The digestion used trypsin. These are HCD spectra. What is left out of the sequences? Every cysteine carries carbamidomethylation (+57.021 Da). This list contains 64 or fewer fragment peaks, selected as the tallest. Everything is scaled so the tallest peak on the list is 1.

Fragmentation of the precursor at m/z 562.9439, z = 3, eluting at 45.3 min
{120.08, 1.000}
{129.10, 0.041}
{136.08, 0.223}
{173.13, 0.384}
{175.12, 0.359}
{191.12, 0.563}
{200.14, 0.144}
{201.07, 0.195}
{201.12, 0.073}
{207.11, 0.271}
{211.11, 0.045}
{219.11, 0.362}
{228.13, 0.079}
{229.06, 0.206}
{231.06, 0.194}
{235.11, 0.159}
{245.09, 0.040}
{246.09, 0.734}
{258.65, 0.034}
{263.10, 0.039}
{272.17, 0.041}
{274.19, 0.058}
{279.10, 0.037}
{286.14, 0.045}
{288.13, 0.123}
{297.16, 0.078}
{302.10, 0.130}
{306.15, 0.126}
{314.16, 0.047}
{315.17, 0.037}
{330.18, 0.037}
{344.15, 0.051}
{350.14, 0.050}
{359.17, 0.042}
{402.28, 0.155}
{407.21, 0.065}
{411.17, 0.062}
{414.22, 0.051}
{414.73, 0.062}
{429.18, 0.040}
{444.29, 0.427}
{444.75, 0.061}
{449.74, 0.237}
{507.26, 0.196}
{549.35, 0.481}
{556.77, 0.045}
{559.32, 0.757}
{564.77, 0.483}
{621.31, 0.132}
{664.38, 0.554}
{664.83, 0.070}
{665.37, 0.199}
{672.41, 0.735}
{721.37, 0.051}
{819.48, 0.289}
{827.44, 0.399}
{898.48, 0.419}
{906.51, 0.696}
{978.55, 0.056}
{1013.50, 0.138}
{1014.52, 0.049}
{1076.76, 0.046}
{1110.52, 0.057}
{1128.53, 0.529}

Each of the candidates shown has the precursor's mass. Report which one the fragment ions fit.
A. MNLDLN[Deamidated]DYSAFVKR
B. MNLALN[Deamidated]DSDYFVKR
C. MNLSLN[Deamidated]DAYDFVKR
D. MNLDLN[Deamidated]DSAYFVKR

Answer: C
A count of matched b and y ions gives 7 for A, 9 for B, 17 for C and 7 for D.

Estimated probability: 99%
Peak annotations:
m/z 120.08: immonium F
m/z 136.08: immonium Y
m/z 173.13: internal LS-CO
m/z 175.12: y(1)
m/z 200.14: internal NL-CO
m/z 201.12: internal LS
m/z 207.11: internal AY-CO
m/z 228.13: internal NL
m/z 229.06: b(2)-NH3
m/z 231.06: internal N[Deamidated]D
m/z 235.11: internal AY
m/z 246.09: b(2)
m/z 263.10: internal DF
m/z 279.10: internal YD
m/z 302.10: internal N[Deamidated]DA
m/z 344.15: internal LN[Deamidated]D
m/z 350.14: internal DAY
m/z 359.17: b(3)
m/z 402.28: y(3)
m/z 414.22: y(6) 2+
m/z 429.18: b(4)-NH3
m/z 449.74: y(7) 2+
m/z 507.26: y(8) 2+
m/z 549.35: y(4)
m/z 564.77: y(9) 2+
m/z 621.31: y(10) 2+
m/z 664.38: y(5)
m/z 664.83: y(11) 2+
m/z 721.37: y(12) 2+
m/z 827.44: y(6)
m/z 898.48: y(7)
m/z 1013.50: y(8)
m/z 1110.52: y(9)-H2O
m/z 1128.53: y(9)